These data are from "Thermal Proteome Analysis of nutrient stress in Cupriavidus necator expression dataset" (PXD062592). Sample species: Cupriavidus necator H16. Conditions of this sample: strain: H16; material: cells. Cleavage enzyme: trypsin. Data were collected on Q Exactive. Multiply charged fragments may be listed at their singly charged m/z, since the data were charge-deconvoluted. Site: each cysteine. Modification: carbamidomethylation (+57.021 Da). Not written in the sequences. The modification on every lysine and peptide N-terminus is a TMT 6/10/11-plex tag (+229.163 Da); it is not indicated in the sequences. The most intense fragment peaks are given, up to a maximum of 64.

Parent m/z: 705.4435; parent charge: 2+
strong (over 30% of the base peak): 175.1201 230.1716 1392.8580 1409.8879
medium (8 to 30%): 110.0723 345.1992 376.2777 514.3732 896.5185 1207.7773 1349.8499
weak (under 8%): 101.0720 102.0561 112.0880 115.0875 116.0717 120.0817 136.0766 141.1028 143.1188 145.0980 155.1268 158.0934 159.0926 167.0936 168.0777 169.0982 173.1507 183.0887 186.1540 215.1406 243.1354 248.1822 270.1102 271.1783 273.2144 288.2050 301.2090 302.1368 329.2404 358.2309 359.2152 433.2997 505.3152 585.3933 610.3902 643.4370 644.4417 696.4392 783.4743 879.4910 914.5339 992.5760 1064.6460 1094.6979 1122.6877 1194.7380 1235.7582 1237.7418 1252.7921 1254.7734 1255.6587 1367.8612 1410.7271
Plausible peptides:
1. AGIRPGDIILR: very strong, 99%
Mods: only the fixed ones | Precursor error: +0.5 ppm | Bonds covered: 6 of 10 | Protein's organism: Cupriavidus necator | Neutral mass: 1408.872 Da
Peaks accounted for:
112.09  Imm-R-17
158.09  y1-17
175.12  y1
230.17  intact tag
270.11  internal-PGD
271.18  y2-17
273.21  a1
288.21  y2
301.21  b1
358.23  b2
514.37  y4
610.39  b4-17
696.44  precursor-18^2
783.47  y7
879.49  b7-17
896.52  b7
992.58  b8-17
1094.70  a9
1122.69  b9
1409.89  precursor